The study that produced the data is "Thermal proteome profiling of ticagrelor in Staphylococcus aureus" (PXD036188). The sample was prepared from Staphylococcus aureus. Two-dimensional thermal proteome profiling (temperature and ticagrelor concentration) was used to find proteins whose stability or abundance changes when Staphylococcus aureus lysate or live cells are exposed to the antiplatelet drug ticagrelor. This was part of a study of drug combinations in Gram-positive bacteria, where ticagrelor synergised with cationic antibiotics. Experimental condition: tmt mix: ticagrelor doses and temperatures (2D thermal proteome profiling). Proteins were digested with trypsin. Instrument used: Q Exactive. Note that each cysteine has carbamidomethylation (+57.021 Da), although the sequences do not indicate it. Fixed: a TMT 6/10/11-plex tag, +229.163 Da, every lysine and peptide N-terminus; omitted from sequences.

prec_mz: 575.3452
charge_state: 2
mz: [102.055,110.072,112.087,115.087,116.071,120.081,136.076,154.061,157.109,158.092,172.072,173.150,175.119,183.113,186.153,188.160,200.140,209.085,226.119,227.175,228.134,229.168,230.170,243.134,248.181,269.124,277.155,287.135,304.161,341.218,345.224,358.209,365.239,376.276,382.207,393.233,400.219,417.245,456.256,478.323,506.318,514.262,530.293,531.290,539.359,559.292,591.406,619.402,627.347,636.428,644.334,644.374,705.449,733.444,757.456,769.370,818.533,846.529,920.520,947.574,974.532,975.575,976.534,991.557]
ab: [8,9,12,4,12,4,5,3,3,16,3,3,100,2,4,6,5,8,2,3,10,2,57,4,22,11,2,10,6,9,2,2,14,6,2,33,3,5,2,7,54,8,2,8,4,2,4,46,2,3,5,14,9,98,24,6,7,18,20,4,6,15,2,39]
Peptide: YLLNIER (very high)
Calculated mass: 1148.6756 Da | Protein match: Putative cysteine ligase BshC (bshC, Q99UT3) | Position in protein: 471-477 | Organism: Staphylococcus aureus | Measured neutral mass: 1148.676 Da
Matched peaks: 175.119 (y1); 733.444 (b4); 230.170 (tag ion); 506.318 (b2); 619.402 (b3); 393.233 (b1); 757.456 (y6); 846.529 (b5); 158.092 (y1-17); 975.575 (b6); 365.239 (a1); 644.374 (y5); 112.087 (R-17 immonium); 287.135 (y2-17); 228.134 (LN internal); 705.449 (a4); 341.218 (LLN internal); 514.262 (y4-17); 531.290 (y4); 102.055 (E immonium); 478.323 (a2); 818.533 (a5); 304.161 (y2); 136.076 (Y immonium); 200.140 (LN-28 internal); 417.245 (y3); 243.134 (IE internal); 947.574 (a6); 591.406 (a3); 400.219 (y3-17); 227.175 (LL internal); 157.109 (y1-18); 627.347 (y5-17)